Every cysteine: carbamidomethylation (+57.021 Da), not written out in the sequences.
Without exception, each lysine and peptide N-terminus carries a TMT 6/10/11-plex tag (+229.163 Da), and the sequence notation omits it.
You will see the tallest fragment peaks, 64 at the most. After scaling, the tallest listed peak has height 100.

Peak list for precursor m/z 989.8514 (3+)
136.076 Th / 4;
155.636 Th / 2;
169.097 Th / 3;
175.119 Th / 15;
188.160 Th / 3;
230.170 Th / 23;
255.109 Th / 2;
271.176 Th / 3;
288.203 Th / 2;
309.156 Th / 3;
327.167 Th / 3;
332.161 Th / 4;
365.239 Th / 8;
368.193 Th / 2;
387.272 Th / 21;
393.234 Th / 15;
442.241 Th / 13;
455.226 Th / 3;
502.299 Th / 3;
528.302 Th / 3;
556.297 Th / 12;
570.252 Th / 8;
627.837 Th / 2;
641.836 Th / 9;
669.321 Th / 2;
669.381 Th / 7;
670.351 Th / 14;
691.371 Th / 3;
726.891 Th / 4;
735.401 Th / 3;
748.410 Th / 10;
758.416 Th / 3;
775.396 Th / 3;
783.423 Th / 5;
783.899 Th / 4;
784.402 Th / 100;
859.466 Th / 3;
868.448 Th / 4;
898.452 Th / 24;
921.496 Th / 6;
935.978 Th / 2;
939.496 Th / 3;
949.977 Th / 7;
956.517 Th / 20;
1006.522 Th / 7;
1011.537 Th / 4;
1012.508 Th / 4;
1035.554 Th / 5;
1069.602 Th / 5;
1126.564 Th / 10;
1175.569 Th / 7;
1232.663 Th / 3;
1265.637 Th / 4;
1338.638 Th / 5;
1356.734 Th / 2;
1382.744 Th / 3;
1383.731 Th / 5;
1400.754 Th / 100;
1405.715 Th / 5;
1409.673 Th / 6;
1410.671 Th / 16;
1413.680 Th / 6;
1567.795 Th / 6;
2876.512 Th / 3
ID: YYLNDLDRVADPAYLPTQQDVLR
Assignment confidence: secure
Molecular formula: C131[13C]4H208N33[15N]O41
Theoretical neutral mass: 2966.5341 Da
Backbone bonds with an ion: 20 of 22
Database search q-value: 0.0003
Protein's organism: Homo sapiens
Identified fragments:
136.076 Th / 4 <Imm-Y>;
155.636 Th / 2 <unknown>;
169.097 Th / 3 <internal PA>;
175.119 Th / 15 <y1+>;
188.160 Th / 3 <unknown>;
230.170 Th / 23 <cleaved tag>;
255.109 Th / 2 <unknown>;
271.176 Th / 3 <y2-NH3+>;
288.203 Th / 2 <y2+>;
309.156 Th / 3 <internal PTQ-H2O>;
327.167 Th / 3 <internal PTQ>;
332.161 Th / 4 <internal PAY>;
365.239 Th / 8 <a1+>;
368.193 Th / 2 <unknown>;
387.272 Th / 21 <y3+>;
393.234 Th / 15 <b1+>;
442.241 Th / 13 <internal DRVA>;
455.226 Th / 3 <internal PTQQ>;
502.299 Th / 3 <y4+>;
528.302 Th / 3 <a2+>;
556.297 Th / 12 <b2+>;
570.252 Th / 8 <internal PTQQD>;
627.837 Th / 2 <unknown>;
641.836 Th / 9 <b8++>;
669.321 Th / 2 <internal PTQQDV>;
669.381 Th / 7 <b3+>;
670.351 Th / 14 <unknown>;
691.371 Th / 3 <b9++>;
726.891 Th / 4 <b10++>;
735.401 Th / 3 <unknown>;
748.410 Th / 10 <unknown>;
758.416 Th / 3 <y6+>;
775.396 Th / 3 <b11-H2O++>;
783.423 Th / 5 <b4+>;
783.899 Th / 4 <unknown>;
784.402 Th / 100 <b11++>;
859.466 Th / 3 <y7+>;
868.448 Th / 4 <b13++>;
898.452 Th / 24 <b5+>;
921.496 Th / 6 <y16++>;
935.978 Th / 2 <unknown>;
939.496 Th / 3 <y8-NH3+>;
949.977 Th / 7 <b14++>;
956.517 Th / 20 <y8+>;
1006.522 Th / 7 <b15++>;
1011.537 Th / 4 <b6+>;
1012.508 Th / 4 <unknown>;
1035.554 Th / 5 <y18++>;
1069.602 Th / 5 <y9+>;
1126.564 Th / 10 <b7+>;
1175.569 Th / 7 <unknown>;
1232.663 Th / 3 <y10+>;
1265.637 Th / 4 <b8-NH3+>;
1338.638 Th / 5 <unknown>;
1356.734 Th / 2 <unknown>;
1382.744 Th / 3 <y12-H2O+>;
1383.731 Th / 5 <y12-NH3+>;
1400.754 Th / 100 <y12+>;
1405.715 Th / 5 <unknown>;
1409.673 Th / 6 <unknown>;
1410.671 Th / 16 <unknown>;
1413.680 Th / 6 <unknown>;
1567.795 Th / 6 <b11+>;
2876.512 Th / 3 <unknown>

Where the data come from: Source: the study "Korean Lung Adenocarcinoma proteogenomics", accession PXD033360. The sample under study is from Homo sapiens. Sample details: material: lung tissue; clinical group: never-smoker lung adenocarcinoma without EGFR or ALK alteration; extract: tryptic peptides, high-pH reversed-phase fraction, global proteome; fraction: 15. Enzymatic digestion was performed using trypsin. MS instrument: Q Exactive | fragmentation: HCD.